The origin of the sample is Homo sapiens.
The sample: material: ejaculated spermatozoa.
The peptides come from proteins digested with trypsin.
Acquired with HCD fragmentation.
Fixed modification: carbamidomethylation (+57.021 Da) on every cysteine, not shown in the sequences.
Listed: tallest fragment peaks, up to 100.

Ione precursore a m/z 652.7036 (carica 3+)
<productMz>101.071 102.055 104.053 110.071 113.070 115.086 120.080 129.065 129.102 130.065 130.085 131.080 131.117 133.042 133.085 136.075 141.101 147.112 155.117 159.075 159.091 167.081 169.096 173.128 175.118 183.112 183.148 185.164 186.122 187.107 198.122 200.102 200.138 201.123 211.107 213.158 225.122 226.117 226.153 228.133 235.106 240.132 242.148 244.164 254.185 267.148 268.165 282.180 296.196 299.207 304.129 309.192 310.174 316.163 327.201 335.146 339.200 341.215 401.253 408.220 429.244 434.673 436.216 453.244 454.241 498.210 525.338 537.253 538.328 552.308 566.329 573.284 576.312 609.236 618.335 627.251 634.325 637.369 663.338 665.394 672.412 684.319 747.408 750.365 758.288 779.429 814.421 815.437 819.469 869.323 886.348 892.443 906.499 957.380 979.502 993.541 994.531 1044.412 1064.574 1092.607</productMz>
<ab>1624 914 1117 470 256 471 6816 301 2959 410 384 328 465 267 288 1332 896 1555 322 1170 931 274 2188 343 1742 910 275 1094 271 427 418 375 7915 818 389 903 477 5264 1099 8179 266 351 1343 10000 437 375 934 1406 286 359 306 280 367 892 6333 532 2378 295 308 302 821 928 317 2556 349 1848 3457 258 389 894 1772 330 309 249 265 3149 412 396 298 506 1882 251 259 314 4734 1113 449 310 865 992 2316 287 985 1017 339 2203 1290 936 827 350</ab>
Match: NLVPQINLASSFFPAIPK (almost certain, 99%)
Modifications: none; Monoisotopic mass: 1955.0880 Da; Error: +0.5 ppm; Matched intensity: 68%; Protein match: WD repeat-containing protein 64 (WDR64, B1ANS9); Neutral mass: 1955.089 Da; Order taken from the database: N1-L2, P4-Q5, P14-I16
Ion assignments: [(147.112, "y1"), (244.164, "y2"), (525.338, "y5"), (672.412, "y6"), (819.469, "y7"), (906.499, "y8"), (993.541, "y9"), (1064.574, "y10"), (815.437, "y15(2+)"), (228.133, "b2"), (327.201, "b3"), (552.308, "b5"), (665.394, "b6"), (779.429, "b7"), (129.102, "y1-H2O"), (130.085, "y1-NH3"), (226.153, "y2-H2O"), (211.107, "b2-NH3"), (309.192, "b3-H2O"), (310.174, "b3-NH3"), (200.138, "a2"), (299.207, "a3"), (131.080, "AS-CO internal"), (141.101, "PA-CO internal"), (159.075, "AS internal"), (169.096, "PA internal"), (185.164, "LV-CO internal"), (198.122, "PQ-CO internal"), (213.158, "LV internal"), (226.117, "PQ internal"), (235.106, "SF internal"), (242.148, "QI internal"), (282.180, "PAI internal"), (316.163, "FPA internal"), (339.200, "PQI internal"), (341.215, "INL internal"), (429.244, "FPAI internal"), (453.244, "PQIN internal"), (566.329, "PQINL internal"), (101.071, "immonium Q"), (120.080, "immonium F")]